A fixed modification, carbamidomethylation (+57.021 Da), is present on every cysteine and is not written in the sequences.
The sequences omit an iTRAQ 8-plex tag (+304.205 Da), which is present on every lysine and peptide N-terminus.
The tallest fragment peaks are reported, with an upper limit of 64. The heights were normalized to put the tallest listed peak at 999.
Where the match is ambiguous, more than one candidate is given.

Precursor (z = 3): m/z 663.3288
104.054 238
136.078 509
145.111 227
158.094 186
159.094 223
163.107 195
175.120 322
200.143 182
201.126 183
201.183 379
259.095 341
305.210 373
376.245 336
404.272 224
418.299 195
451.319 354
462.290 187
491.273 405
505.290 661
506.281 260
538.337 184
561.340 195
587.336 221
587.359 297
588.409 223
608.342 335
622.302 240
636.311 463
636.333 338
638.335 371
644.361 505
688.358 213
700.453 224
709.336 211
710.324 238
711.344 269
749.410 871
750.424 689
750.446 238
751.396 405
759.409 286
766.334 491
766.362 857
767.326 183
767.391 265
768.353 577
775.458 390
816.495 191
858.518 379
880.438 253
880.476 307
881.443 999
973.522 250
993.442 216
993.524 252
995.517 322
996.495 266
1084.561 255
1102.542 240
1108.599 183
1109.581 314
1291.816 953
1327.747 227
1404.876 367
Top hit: GEM(ox)LMLNIGSMSTGAR (good, 95%)
Chemical formula: C74[13C]7H142N23[15N]O27S3 | Error: -9.9 ppm | Matched intensity: 16% | Bonds covered: 8 of 15 | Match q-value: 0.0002
Assigned peaks:
175.120  y1 +R
622.302  y6
709.336  y7 +S
766.362  y8 +G
491.273  b2 +GE
751.396  b4 +M(ox)L
995.517  b6 +ML
1109.581  b7 +N
158.094  y1-NH3
104.054  M immonium

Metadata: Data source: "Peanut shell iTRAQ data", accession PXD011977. Sample: Arachis hypogaea. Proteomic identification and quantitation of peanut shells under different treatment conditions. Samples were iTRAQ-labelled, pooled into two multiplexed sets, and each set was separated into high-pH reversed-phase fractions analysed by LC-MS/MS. Experimental condition: run type: fraction series; material: shell; extract: high-pH reversed-phase peptide fraction; itraq channels: mixed treatment conditions. The sample was digested using trypsin. The measurements were made on TripleTOF 5600.